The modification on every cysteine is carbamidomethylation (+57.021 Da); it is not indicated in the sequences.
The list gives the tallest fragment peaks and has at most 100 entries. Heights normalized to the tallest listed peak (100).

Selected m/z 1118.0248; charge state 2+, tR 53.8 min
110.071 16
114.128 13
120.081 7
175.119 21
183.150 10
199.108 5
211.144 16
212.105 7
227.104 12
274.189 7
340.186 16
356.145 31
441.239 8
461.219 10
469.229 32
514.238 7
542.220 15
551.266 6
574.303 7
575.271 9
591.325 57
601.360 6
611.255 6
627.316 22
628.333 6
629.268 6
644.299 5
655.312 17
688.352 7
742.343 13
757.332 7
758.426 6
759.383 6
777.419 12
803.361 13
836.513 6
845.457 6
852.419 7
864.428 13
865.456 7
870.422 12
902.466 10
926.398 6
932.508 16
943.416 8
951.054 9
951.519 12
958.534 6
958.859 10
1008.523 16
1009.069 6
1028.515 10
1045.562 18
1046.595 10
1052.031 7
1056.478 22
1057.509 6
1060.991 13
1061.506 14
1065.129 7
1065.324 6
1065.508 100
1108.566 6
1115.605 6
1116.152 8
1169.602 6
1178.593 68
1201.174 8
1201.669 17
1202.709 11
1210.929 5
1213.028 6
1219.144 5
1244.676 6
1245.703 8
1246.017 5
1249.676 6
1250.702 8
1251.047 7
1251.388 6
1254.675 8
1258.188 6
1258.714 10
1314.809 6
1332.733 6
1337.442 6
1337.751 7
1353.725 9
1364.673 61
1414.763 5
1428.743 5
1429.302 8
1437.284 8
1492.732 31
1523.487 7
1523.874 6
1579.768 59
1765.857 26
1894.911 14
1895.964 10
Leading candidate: LPEEWSQWLGGSSWPGYVR as its M+1 isotope
Reliability: highly likely, 90%
Alternatives: -
PTMs: none
Monoisotopic mass: 2233.0593 Da
Backbone bonds with an ion: 13 of 18
Source protein: Heat shock protein beta-1 (HSPB1, P04792)
Protein positions: 38-56
Neutral mass: 2234.035 Da (M+1 peak)
Fragment ions: 175.119 is y1 | 183.150 is a2 | 199.108 is internal-PE-CO | 211.144 is b2 | 227.104 is internal-PE | 274.189 is y2 | 340.186 is b3 | 356.145 is internal-PEE | 469.229 is b4 | 574.303 is y5-NH3 | 591.325 is y5 | 627.316 is a5 | 655.312 is b5 | 742.343 is b6 | 864.428 is y7 | 1056.478 is b8 | 1060.991 is y18++ | 1065.508 is y10 | 1178.593 is y11 | 1364.673 is y12 | 1492.732 is y13 | 1579.768 is y14 | 1765.857 is y15 | 1894.911 is y16

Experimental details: The sample originates from Homo sapiens. Digestion was done with trypsin. The technique used to fragment the peptides was HCD.